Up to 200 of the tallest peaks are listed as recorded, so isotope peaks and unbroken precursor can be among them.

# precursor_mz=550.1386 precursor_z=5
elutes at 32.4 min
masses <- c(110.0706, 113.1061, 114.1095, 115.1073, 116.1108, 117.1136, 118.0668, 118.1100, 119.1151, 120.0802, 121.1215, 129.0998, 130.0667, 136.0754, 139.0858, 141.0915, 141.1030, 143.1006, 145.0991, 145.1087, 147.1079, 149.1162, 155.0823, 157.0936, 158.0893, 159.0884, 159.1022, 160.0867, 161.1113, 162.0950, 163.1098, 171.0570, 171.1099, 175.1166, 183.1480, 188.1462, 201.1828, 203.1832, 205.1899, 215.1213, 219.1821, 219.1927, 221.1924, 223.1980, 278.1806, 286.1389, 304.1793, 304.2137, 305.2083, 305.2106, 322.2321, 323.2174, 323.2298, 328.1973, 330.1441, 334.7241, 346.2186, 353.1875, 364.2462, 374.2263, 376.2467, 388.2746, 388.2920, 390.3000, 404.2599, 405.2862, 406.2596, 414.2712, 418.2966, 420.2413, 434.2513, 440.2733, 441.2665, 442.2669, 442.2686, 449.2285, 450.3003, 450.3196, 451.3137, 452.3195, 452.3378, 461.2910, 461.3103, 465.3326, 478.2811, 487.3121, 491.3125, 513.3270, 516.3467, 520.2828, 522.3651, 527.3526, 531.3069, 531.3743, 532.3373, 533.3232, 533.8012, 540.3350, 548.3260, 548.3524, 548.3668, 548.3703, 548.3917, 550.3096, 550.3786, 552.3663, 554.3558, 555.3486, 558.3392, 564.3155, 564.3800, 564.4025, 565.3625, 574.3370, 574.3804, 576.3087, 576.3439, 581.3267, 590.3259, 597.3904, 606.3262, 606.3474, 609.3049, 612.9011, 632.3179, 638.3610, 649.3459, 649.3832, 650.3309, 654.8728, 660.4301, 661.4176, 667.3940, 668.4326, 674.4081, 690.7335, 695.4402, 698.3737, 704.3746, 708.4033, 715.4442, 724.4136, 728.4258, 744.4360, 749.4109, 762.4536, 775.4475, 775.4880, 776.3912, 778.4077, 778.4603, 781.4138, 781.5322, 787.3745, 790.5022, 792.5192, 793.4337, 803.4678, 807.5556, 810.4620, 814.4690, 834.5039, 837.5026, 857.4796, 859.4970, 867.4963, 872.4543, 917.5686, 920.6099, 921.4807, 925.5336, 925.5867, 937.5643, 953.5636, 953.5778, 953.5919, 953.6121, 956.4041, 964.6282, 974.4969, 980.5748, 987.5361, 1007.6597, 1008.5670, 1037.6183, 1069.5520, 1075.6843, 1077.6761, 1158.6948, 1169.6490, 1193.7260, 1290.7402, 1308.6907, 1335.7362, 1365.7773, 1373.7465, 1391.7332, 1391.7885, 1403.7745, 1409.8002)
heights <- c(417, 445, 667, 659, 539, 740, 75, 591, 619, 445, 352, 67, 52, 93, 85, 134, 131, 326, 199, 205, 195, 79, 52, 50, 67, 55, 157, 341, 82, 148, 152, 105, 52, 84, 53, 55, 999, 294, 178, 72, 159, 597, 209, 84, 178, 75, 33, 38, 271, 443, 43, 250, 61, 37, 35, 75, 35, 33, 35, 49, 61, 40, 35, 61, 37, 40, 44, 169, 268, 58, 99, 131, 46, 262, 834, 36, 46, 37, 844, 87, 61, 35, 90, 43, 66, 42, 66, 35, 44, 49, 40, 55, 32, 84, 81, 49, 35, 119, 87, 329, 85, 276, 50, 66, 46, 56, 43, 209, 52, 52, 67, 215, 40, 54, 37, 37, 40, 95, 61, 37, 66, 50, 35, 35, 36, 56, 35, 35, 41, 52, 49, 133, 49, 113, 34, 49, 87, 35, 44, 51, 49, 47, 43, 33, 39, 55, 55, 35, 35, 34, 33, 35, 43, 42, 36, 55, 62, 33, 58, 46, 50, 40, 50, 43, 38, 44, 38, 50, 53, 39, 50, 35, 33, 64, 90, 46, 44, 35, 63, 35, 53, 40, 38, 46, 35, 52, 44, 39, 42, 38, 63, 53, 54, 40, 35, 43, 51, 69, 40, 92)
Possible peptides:
1) [iTRAQ8plex]-LNK[iTRAQ8plex]DNDTLK[iTRAQ8plex]DLLK[iTRAQ8plex] (90%)
Calculated monoisotopic mass: 2745.6675 Da
Intensity explained: 32%
From protein: Golgi reassembly-stacking protein 2 (Gorasp2, Q99JX3)
Protein positions: 48-60
Protein's organism: Mus musculus
Measured neutral mass: 2745.657 Da
Peaks accounted for: 451.3137 [y1] | 117.1136 [tag reporter] | 114.1095 [tag reporter] | 115.1073 [tag reporter] | 119.1151 [tag reporter] | 118.1100 [tag reporter] | 116.1108 [tag reporter] | 113.1061 [tag reporter] | 305.2106 [tag ion] | 121.1215 [tag reporter] | 418.2966 [b1] | 564.4025 [y2] | 540.3350 [b4^2+] | 1409.8002 [b7] | 452.3195 [y1 13C] | 532.3373 [b2] | 1391.7885 [b7-H2O] | 964.6282 [b3] | 1193.7260 [b5] | 390.3000 [a1] | 792.5192 [y4] | 1290.7402 [b6-H2O] | 654.8728 [b6^2+] | 690.7335 [b10^3+] | 728.4258 [b11^3+] | 834.5039 [y9^2+] | 612.9011 [y5^2+] | 775.4880 [y4-NH3]

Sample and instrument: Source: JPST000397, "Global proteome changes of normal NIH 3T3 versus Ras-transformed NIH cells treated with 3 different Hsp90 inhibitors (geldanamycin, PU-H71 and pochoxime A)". Material from Mus musculus was analysed. Sample details: material: cultured fibroblast cells; time: 24 h treatment; medium: DMEM with 10% fetal bovine serum; mixed in run: normal NIH-3T3 and Ras-transformed NIH-3T3 cells treated with vehicle (DMSO), geldanamycin, PU-H71 or pochoxime A. The protease here was trypsin. The measurements were made on TripleTOF 5600.